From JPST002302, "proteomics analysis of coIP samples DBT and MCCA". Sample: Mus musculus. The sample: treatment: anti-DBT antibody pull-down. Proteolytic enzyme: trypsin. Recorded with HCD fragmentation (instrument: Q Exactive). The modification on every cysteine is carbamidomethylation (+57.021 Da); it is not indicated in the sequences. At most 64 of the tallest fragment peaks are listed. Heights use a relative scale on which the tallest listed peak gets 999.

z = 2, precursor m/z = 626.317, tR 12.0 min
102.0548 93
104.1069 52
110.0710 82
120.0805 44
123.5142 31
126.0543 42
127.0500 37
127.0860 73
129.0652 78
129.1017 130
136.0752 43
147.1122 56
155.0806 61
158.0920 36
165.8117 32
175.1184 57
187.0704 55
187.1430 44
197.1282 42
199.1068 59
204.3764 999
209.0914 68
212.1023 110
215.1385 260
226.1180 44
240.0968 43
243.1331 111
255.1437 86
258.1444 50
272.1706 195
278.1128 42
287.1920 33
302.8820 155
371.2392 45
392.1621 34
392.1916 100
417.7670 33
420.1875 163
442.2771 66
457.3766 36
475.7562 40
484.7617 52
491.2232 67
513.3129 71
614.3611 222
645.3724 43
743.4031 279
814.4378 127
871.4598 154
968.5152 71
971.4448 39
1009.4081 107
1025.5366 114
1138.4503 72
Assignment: EPGPGAETAAVPR
Estimated probability: 99%
Formula: C53H86N16O19
Monoisotopic mass: 1250.6255 Da
Matched intensity: 42%
Bond coverage: 11 of 12
Protein match: Cytosolic 5'-nucleotidase 1A (Nt5c1a, A3KFX0)
Protein positions: 11-23
Measured neutral mass: 1250.619 Da
Stretches of unproven order: E1-P2
Peak annotations: y1 175.1184; y2 272.1706; y3 371.2392; y4 442.2771; y5 513.3129; y6 614.3611; y7 743.4031; y8 814.4378; y9 871.4598; y10 968.5152; y10++ 484.7617; y11 1025.5366; y1-NH3 158.0920; y2-NH3 255.1437; y10-H2O++ 475.7562; b2-H2O 209.0914; b5-H2O 420.1875; b6-H2O 491.2232; a1 102.0548; a2 199.1068; int(GPG) 212.1023; int(PGA) 226.1180